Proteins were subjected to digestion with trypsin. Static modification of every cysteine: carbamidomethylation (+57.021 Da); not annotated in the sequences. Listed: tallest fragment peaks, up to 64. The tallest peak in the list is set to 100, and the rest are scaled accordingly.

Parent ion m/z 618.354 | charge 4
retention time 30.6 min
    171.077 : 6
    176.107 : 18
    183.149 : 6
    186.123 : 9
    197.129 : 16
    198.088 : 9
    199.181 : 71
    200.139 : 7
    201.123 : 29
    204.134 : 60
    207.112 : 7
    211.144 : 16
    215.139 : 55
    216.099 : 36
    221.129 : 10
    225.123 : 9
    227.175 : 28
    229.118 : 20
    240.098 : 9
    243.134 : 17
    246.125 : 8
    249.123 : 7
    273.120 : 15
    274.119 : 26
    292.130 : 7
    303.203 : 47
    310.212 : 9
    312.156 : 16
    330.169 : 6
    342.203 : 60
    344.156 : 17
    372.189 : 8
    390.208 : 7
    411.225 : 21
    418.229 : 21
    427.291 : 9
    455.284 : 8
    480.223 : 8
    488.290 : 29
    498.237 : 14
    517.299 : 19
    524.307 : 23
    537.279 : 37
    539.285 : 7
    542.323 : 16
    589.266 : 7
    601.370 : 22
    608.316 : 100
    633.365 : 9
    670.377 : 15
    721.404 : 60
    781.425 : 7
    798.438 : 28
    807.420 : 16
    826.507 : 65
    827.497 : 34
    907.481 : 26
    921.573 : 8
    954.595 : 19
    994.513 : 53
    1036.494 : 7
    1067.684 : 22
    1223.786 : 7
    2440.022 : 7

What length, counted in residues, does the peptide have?
Residue count: 23.

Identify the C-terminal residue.
Lysine, symbol K.

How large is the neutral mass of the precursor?
2469.387 Da [(m/z − 1.00728) × 4].

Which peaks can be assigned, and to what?
y2+ +GK (204.134) | y3+ +V (303.203) | y4+ +D (418.229) | y5+ +V (517.299) | y8+ +PLV (826.507) | y9+ +K (954.595) | y10+ +I (1067.684) | y12+ +GV (1223.786) | b2+ +LL (227.175) | b3+ +D (342.203) | b4+ +L (455.284) | b5+ +S (542.323) | b6+ +Q (670.377) | b7+ +Q (798.438) | y2-H2O+ (186.123) | b5-H2O+ (524.307) | a2+ (199.181) | a4+ (427.291) | internal SQG (273.120) | internal PLV (310.212) | internal SQQ (344.156) | internal SQGV (372.189)

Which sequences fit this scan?
LLDLSQQYASQGVIKPLVVDVGK
Probability correct: 0.99
Alternative assignments: nothing close